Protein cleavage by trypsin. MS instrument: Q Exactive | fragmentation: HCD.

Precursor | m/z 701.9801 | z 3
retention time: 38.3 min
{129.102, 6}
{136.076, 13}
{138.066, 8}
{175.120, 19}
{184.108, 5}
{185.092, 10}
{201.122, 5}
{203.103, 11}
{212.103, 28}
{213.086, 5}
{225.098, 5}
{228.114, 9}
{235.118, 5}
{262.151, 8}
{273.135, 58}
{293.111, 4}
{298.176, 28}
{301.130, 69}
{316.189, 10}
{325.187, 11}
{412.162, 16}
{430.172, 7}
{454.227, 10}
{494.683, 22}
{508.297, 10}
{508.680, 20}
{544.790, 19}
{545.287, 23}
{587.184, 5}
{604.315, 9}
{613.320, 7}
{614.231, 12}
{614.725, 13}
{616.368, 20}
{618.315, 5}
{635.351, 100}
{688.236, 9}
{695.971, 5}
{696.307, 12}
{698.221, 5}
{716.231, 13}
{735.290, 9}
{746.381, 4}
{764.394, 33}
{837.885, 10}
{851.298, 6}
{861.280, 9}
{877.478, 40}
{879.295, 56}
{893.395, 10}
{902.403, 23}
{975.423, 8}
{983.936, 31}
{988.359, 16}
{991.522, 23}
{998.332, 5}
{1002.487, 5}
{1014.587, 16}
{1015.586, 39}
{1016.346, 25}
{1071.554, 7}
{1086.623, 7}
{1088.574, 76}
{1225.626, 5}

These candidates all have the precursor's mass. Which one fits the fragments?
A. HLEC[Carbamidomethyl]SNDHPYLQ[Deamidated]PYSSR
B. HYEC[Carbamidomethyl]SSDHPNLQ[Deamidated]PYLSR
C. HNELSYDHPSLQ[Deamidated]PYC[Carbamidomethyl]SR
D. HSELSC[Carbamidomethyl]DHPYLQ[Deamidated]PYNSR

Selected: B, HYEC[Carbamidomethyl]SSDHPNLQ[Deamidated]PYLSR.

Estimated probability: 0.99
Peak labels:
* 175.120 = y1
* 262.151 = y2
* 635.351 = y5
* 764.394 = y6
* 877.478 = y7
* 991.522 = y8
* 1088.574 = y9
* 544.790 = y9++
* 1225.626 = y10
* 613.320 = y10++
* 837.885 = y14++
* 902.403 = y15++
* 983.936 = y16++
* 301.130 = b2
* 430.172 = b3
* 879.295 = b7
* 1016.346 = b8
* 508.680 = b8++
* 614.231 = b10++
* 735.290 = b12++
* 746.381 = y6-H2O
* 1071.554 = y9-NH3
* 604.315 = y10-H2O++
* 893.395 = y15-H2O++
* 975.423 = y16-NH3++
* 412.162 = b3-H2O
* 861.280 = b7-H2O
* 273.135 = a2
* 851.298 = a7
* 988.359 = a8
* 695.971 = p-H2O+++
* 696.307 = p-NH3+++
* 184.108 = PN-CO internal
* 201.122 = LS internal
* 212.103 = PN internal
* 235.118 = HP internal
* 293.111 = YE internal
* 325.187 = PNL internal
* 454.227 = PNLQ[Deamidated] internal
* 136.076 = immonium Y